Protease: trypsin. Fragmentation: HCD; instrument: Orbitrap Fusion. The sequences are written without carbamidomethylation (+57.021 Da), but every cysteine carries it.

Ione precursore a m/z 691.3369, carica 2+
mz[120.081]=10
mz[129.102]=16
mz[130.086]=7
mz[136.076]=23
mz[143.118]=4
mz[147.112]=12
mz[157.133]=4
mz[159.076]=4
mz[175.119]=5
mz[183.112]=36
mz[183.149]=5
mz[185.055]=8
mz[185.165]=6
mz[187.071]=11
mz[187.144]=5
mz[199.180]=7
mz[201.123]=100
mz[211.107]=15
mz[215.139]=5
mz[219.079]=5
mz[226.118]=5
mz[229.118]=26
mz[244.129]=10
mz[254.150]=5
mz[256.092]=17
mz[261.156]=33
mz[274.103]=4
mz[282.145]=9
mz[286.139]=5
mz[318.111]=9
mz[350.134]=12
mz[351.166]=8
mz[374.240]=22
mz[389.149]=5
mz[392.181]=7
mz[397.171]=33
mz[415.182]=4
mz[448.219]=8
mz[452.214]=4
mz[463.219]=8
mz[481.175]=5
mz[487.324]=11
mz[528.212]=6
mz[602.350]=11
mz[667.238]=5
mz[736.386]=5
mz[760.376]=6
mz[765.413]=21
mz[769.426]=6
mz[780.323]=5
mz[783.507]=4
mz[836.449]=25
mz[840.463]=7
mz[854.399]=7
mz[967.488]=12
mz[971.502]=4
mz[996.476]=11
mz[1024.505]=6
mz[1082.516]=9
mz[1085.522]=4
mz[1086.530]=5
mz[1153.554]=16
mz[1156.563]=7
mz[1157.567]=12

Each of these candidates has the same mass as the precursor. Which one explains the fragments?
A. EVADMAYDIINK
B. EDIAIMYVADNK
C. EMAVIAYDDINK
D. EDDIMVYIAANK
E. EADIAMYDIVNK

A fits best.

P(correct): 0.99
Fragment matches: 129.102 -> y(1)-18, 130.086 -> y(1)-17, 136.076 -> immonium Y, 147.112 -> y(1), 159.076 -> int(AD-28), 187.071 -> int(AD), 201.123 -> a(2), 211.107 -> b(2)-18, 229.118 -> b(2), 244.129 -> y(2)-17, 261.156 -> y(2), 282.145 -> b(3)-18, 286.139 -> int(VAD), 318.111 -> int(ADM), 350.134 -> int(AYD), 374.240 -> y(3), 389.149 -> int(ADMA), 392.181 -> int(YDI), 397.171 -> b(4)-18, 415.182 -> b(4), 463.219 -> int(AYDI), 481.175 -> int(DMAY), 487.324 -> y(4), 528.212 -> b(5)-18, 602.350 -> y(5), 765.413 -> y(6), 780.323 -> b(7), 836.449 -> y(7), 967.488 -> y(8), 1082.516 -> y(9), 1153.554 -> y(10)